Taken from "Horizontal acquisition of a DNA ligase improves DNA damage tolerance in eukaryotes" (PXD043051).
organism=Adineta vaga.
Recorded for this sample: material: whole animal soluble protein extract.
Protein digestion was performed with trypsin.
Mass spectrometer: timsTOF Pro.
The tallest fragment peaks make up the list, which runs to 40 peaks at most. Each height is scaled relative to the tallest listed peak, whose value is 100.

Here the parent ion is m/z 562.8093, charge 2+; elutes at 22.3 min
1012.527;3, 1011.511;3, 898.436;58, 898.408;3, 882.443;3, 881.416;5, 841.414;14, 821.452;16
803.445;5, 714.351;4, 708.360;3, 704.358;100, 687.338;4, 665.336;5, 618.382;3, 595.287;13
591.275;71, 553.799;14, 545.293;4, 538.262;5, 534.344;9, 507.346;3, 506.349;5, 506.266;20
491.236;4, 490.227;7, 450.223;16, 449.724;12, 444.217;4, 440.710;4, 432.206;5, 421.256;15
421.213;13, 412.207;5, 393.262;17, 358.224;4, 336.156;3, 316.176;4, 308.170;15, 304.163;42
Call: LIGHLTADER
Confidence in the match: secure
Modifications: none | Elemental formula: C48H81N15O16 | Theoretical neutral mass: 1123.5986 Da | Share of listed intensity explained: 83% | Cleavages seen: 7 of 9 | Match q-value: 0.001 | Protein: Choline/carnitine acyltransferase domain-containing protein (EDS130_LOCUS11981, A0A814CJB3) | Observed mass: 1123.604 Da | Termini: one end was not made by the enzyme | Order not fixed by the main ion series: A7-D8, E9-R10
Annotation: 304.163 y2, 308.170 int(IGH), 393.262 a4, 412.207 y7-H2O++, 421.213 y7++, 421.256 b4, 449.724 y8++, 490.227 y4, 506.266 y9++, 506.349 a5, 534.344 b5, 553.799 precursor-H2O++, 591.275 y5, 687.338 y6-NH3, 704.358 y6, 803.445 b8-H2O, 821.452 b8, 841.414 y7, 881.416 y8-NH3, 898.436 y8, 1011.511 y9